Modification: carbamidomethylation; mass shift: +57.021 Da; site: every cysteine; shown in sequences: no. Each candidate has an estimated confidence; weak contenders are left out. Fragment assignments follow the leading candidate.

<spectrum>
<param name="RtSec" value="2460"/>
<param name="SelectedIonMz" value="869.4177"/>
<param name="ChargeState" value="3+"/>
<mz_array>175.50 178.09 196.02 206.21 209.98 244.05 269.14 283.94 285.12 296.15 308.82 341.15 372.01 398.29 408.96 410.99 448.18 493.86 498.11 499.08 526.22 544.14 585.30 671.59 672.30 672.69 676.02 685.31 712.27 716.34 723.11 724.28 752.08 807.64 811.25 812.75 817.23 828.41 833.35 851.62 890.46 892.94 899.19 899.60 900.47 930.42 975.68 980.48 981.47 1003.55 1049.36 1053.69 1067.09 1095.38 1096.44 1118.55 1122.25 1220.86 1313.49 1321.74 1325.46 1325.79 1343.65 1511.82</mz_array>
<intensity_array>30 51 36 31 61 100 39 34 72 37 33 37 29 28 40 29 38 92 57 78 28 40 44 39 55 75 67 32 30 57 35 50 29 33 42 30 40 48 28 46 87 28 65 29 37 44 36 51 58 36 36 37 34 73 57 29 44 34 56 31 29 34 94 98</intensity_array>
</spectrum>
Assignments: y9 = 1003.55; y10 = 1118.55; y13 = 1343.65; y13^2 = 672.69; y15 = 1511.82; y18^2 = 890.46; b2 = 285.12; b7 = 828.41; b8 = 899.19; b10 = 1095.38; b14^2 = 716.34; b18^2 = 930.42; b10 M+1 = 1096.44
Possible peptides:
1) FHPDTDDAPVPAPAGDQKDVVASEK - fairly high, 90%
Mods: none; Elemental formula: C113H172N30O41; Precursor mass error: +0.6 ppm; Matched intensity: 28%; Bond coverage: 9 of 24

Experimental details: Peptides were produced with trypsin as the protease. Peptide fragmentation: HCD. Low-resolution MS/MS; allow 0.5 m/z on fragment masses.